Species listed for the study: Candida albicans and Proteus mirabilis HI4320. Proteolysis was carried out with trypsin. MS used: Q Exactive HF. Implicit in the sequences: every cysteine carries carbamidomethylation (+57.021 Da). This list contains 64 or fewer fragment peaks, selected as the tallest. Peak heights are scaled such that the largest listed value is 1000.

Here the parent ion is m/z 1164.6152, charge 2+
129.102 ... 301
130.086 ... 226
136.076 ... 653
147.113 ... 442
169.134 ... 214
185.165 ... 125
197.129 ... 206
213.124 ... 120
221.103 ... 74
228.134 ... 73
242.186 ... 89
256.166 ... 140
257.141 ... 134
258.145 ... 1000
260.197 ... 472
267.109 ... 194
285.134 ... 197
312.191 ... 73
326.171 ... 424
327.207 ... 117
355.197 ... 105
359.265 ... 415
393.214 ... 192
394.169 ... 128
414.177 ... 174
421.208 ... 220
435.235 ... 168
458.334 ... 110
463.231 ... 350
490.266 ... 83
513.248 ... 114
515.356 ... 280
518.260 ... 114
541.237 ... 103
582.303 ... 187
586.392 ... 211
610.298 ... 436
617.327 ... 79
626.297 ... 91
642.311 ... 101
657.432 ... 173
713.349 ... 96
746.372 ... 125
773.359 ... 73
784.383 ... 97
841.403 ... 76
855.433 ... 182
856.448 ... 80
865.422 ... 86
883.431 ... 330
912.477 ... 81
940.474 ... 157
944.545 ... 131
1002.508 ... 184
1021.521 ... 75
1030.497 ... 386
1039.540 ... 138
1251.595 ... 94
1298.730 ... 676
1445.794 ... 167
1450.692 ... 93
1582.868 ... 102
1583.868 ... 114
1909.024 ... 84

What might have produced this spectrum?
SGLYPVEHFPSGLGTEAAGVVIK (confidence 99%)

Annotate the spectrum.
147.11 [y1] | 260.20 [y2] | 359.27 [y3] | 458.33 [y4] | 515.36 [y5] | 586.39 [y6] | 657.43 [y7] | 944.55 [y10] | 1298.73 [y14] | 1445.79 [y15] | 1582.87 [y16] | 856.45 [y17++] | 258.15 [b3] | 421.21 [b4] | 518.26 [b5] | 617.33 [b6] | 746.37 [b7] | 883.43 [b8] | 1030.50 [b9] | 129.10 [y1-H2O] | 130.09 [y1-NH3] | 242.19 [y2-H2O] | 865.42 [b8-H2O] | 393.21 [a4] | 490.27 [a5] | 855.43 [a8] | 1002.51 [a9] | 169.13 [internal PV-CO] | 197.13 [internal PV] | 228.13 [internal GLG] | 256.17 [internal GVV] | 257.14 [internal HF-CO] | 267.11 [internal EH] | 285.13 [internal HF] | 326.17 [internal PVE] | 355.20 [internal PSGL] | 414.18 [internal EHF] | 463.23 [internal PVEH] | 513.25 [internal VEHF] | 610.30 [internal PVEHF] | 136.08 [immonium Y] | 1583.87 [y16 M+1]

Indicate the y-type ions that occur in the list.
y1, y2, y3, y4, y5, y6, y7, y10, y14, y15, y16 and y17.

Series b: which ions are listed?
b3, b4, b5, b6, b7, b8 and b9.